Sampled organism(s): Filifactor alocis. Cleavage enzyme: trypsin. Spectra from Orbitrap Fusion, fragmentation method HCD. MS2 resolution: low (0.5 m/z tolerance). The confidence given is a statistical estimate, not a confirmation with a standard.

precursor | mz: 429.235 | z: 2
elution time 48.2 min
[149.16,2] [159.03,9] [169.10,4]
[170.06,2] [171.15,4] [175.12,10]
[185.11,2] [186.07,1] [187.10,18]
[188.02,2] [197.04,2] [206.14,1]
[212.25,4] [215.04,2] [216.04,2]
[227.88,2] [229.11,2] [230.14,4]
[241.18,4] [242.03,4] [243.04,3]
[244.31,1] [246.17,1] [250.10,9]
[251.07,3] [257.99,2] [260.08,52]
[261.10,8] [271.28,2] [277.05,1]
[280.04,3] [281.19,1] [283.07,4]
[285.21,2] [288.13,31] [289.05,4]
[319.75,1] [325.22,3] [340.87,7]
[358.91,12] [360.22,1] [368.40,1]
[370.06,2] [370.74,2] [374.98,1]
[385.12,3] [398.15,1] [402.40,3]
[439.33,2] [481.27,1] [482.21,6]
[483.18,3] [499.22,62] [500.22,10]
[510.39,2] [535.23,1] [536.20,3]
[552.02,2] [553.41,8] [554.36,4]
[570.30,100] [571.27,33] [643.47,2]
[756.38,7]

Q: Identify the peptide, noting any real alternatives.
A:
  TWAPNLR [0.99]

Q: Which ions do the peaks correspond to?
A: 159.03 is imm W; 175.12 is y1; 250.10 is y4^2; 260.08 is a2; 288.13 is y2 or b2; 385.12 is y3-NH3; 482.21 is y4-NH3; 499.22 is y4; 500.22 is y4 13C; 570.30 is y5; 571.27 is y5 13C; 756.38 is y6